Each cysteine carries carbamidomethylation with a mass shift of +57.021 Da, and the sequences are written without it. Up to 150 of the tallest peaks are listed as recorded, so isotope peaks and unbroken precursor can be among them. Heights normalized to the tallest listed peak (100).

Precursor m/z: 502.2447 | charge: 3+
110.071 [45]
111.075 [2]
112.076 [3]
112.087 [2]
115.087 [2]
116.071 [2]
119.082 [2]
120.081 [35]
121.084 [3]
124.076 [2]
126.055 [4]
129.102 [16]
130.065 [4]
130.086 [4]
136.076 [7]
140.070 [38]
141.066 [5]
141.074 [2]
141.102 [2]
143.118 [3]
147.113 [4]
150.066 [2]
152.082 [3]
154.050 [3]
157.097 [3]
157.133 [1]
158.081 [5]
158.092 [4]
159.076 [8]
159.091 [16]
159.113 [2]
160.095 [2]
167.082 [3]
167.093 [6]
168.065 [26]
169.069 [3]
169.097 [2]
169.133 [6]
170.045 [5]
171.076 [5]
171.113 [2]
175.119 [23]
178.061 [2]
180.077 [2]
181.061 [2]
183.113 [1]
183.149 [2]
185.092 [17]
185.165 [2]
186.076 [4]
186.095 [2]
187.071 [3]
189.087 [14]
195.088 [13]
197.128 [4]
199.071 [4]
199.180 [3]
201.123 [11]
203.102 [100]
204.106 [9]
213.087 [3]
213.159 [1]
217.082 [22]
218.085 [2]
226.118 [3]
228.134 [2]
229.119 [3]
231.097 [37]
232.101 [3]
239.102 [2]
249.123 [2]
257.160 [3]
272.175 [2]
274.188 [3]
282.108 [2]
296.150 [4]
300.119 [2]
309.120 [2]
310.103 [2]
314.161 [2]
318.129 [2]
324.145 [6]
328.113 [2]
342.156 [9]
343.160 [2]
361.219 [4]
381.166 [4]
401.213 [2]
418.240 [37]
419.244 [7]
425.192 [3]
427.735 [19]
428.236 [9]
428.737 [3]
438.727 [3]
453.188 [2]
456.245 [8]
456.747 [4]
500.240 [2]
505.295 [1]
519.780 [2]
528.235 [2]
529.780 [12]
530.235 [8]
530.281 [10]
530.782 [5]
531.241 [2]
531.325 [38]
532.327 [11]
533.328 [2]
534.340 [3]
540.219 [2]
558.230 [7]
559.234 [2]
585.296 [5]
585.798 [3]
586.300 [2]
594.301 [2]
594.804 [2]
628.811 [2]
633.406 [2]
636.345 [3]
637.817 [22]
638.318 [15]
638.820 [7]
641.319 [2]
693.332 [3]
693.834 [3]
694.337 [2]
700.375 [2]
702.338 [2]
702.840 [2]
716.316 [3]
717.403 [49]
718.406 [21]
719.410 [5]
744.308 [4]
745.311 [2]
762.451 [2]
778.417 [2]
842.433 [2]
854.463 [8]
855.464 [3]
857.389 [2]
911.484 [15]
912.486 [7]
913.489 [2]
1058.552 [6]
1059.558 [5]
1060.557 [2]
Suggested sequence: TESEFGHWLGSVR (0.99)
Modifications: none | Calculated mass: 1503.7106 Da | Cleavages seen: 12 of 12 | From protein: Nucleoid-associated protein VSAL_I1059 (VSAL_I1059, B6EIV0) | Residues: 60-72
Peak assignments:
- 175.119: y(1)
- 274.188: y(2)
- 361.219: y(3)
- 418.240: y(4)
- 531.325: y(5)
- 717.403: y(6)
- 854.463: y(7)
- 427.735: y(7)^2+
- 911.484: y(8)
- 456.245: y(8)^2+
- 1058.552: y(9)
- 529.780: y(9)^2+
- 594.301: y(10)^2+
- 637.817: y(11)^2+
- 702.338: y(12)^2+
- 231.097: b(2)
- 318.129: b(3)
- 158.092: y(1)-17
- 257.160: y(2)-17
- 401.213: y(4)-17
- 700.375: y(6)-17
- 585.296: y(10)-18^2+
- 628.811: y(11)-18^2+
- 693.332: y(12)-18^2+
- 213.087: b(2)-18
- 300.119: b(3)-18
- 203.102: a(2)
- 143.118: internal LG-28
- 167.093: internal GH-28
- 171.113: internal LG
- 189.087: internal ES-28
- 195.088: internal GH
- 199.071: internal ES-18
- 217.082: internal ES
- 296.150: internal HW-28
- 324.145: internal HW
- 342.156: internal FGH
- 381.166: internal GHW
- 528.235: internal FGHW
- 110.071: immonium H
- 112.087: immonium R-17
- 120.081: immonium F
- 159.091: immonium W
- 111.075: immonium H isotope
- 121.084: immonium F isotope
- 160.095: immonium W isotope
- 204.106: a(2) isotope
- 218.085: internal ES isotope
- 232.101: b(2) isotope
- 343.160: internal FGH isotope
- 419.244: y(4) isotope
- 428.236: y(7)^2+ isotope
- 428.737: y(7)^2+ 2nd isotope
- 456.747: y(8)^2+ isotope
- 530.281: y(9)^2+ isotope
- 530.782: y(9)^2+ 2nd isotope
- 532.327: y(5) isotope
- 533.328: y(5) 2nd isotope
- 585.798: y(10)-18^2+ isotope
- 586.300: y(10)-18^2+ 2nd isotope
- 594.804: y(10)^2+ isotope
- 638.318: y(11)^2+ isotope
- 638.820: y(11)^2+ 2nd isotope
- 693.834: y(12)-18^2+ isotope
- 694.337: y(12)-18^2+ 2nd isotope
- 702.840: y(12)^2+ isotope
- 718.406: y(6) isotope
- 719.410: y(6) 2nd isotope
- 855.464: y(7) isotope
- 912.486: y(8) isotope
- 913.489: y(8) 2nd isotope
- 1059.558: y(9) isotope
- 1060.557: y(9) 2nd isotope

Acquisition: Origin (species): Aliivibrio salmonicida LFI1238. Enzymatic digestion was performed using trypsin. The fragmentation method was HCD, and the measurements were made on Q Exactive.